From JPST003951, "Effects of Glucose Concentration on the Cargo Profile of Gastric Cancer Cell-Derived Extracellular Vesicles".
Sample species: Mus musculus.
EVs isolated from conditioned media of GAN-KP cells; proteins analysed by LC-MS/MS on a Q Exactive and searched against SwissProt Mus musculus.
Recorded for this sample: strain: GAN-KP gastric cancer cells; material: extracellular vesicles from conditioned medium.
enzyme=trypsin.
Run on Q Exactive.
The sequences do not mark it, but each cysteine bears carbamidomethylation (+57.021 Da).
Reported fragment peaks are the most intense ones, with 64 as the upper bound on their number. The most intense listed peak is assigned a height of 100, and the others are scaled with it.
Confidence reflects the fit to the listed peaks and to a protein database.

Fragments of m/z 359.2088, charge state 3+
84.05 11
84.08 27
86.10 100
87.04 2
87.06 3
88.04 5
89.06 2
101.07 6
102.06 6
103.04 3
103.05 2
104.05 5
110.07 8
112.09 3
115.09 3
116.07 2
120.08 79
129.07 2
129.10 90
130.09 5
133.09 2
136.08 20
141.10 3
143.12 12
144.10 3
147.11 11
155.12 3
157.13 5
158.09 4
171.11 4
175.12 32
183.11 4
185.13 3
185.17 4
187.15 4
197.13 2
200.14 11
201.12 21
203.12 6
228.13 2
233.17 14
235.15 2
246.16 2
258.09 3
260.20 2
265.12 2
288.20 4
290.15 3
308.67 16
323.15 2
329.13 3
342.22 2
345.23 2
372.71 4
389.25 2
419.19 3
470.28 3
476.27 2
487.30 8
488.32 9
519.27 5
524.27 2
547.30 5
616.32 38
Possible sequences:
* FIAKPCALR (99%)
Modifications: only the fixed ones
Elemental formula: C49H82N14O11S
Calculated mass: 1074.6008 Da
Error: +3.5 ppm
Bond coverage: 5 of 8
Protein match: Ceramide synthase 5 (Cers5, Q9D6K9)
Position in protein: 67-75
Organism: Mus musculus
Residues whose order the peaks leave open: F1-A3, C6-A7
Labelled peaks: K-NH3 immonium = 84.08 | L/I immonium = 86.10 | R-NH3 immonium = 112.09 | F immonium = 120.08 | internal IA-CO = 157.13 | y1-NH3 = 158.09 | y1 = 175.12 | internal IA = 185.13 | internal AK = 200.14 | a2 = 233.17 | internal PC = 258.09 | y2 = 288.20 | y5^2+ = 308.67 | internal PCA = 329.13 | y3-NH3 = 342.22 | y6^2+ = 372.71 | y4 = 519.27 | y5 = 616.32